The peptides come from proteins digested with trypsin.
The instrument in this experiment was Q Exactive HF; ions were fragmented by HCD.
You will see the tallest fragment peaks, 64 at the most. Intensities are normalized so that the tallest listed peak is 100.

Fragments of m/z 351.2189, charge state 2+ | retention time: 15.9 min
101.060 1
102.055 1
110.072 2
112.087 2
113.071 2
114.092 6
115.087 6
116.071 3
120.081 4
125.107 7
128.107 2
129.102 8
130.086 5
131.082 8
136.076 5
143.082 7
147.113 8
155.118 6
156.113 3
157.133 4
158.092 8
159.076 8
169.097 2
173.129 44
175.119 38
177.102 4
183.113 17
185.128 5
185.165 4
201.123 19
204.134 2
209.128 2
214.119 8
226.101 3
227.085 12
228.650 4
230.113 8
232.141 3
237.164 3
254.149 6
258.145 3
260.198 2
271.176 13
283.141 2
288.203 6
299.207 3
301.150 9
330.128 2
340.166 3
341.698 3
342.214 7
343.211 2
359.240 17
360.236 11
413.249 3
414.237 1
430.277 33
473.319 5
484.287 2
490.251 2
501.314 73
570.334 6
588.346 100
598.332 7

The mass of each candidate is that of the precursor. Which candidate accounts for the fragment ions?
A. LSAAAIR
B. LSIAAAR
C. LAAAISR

Choose A, LSAAAIR. Number of matched b and y ions: 8 for A, 4 for B and 3 for C.

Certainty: 99%
Marked peaks:
y6	588.346
y5	501.314
a2	173.129
y1	175.119
y4	430.277
b2	201.123
b2-H2O	183.113
y3	359.240
y2-NH3	271.176
int. SAAA	301.150
int. AAA	214.119
int. SA	159.076
int. SAA	230.113
int. SA-CO	131.082
y1-NH3	158.092
parent-H2O 2+	342.214
int. AA	143.082
b3-H2O	254.149
y2	288.203
y6-H2O	570.334
int. AA-CO	115.087
int. AI	185.128
int. AI-CO	157.133
y4-NH3	413.249
R-NH3 immonium	112.087
y5-NH3	484.287
b5	414.237